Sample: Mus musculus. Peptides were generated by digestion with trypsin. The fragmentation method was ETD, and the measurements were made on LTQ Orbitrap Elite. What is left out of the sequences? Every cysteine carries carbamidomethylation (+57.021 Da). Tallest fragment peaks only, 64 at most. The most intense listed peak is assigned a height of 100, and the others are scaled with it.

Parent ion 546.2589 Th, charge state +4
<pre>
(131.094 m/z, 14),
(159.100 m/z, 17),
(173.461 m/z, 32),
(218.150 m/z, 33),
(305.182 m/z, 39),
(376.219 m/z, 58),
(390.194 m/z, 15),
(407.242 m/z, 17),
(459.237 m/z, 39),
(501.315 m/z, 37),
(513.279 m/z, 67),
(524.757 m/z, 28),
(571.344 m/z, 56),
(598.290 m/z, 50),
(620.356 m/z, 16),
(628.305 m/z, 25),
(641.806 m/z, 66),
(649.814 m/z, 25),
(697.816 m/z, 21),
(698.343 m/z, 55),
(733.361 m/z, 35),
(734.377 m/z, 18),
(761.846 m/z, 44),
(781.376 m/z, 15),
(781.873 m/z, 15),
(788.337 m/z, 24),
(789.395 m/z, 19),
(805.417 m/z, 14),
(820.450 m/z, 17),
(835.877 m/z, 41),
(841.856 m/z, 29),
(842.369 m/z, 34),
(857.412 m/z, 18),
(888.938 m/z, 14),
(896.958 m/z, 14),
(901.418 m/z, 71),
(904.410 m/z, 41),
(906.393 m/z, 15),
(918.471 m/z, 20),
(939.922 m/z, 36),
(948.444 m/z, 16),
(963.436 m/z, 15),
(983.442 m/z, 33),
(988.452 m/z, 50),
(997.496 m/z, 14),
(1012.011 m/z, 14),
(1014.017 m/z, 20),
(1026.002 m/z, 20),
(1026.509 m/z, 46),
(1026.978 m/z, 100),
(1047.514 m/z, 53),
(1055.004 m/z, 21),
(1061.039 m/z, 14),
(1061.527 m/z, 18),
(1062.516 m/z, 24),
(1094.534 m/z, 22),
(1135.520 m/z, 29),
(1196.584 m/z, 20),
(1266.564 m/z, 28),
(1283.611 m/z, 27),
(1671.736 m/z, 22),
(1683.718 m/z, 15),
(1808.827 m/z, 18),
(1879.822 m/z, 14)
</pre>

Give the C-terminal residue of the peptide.
K (lysine).

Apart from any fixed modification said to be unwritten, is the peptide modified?
Modifications to report: none.

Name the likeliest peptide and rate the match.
{"ISSAHDCISFMQAGCELKK": "99%"}

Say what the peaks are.
c18++ 1026.978 | c8+ 901.418 | c5+ 513.279 | z11++ 641.806 | c4+ 376.219 | z12++ 698.343 | z10++ 598.290 | c9+ 988.452 | c14++ 761.846 | z15++ 904.410 | z14++ 835.877 | z8++ 459.237 | c3+ 305.182 | z4+ 501.315 | z16++ 939.922 | c2+ 218.150 | z17++ 983.442 | c15++ 841.856 | c10+ 1135.520 | z9++ 524.757 | c11+ 1266.564 | z11+H+ 1283.611 | c6+ 628.305 | c7+ 788.337 | c12++ 697.816 | z10+H+ 1196.584 | z8+H+ 918.471 | z1+ 131.094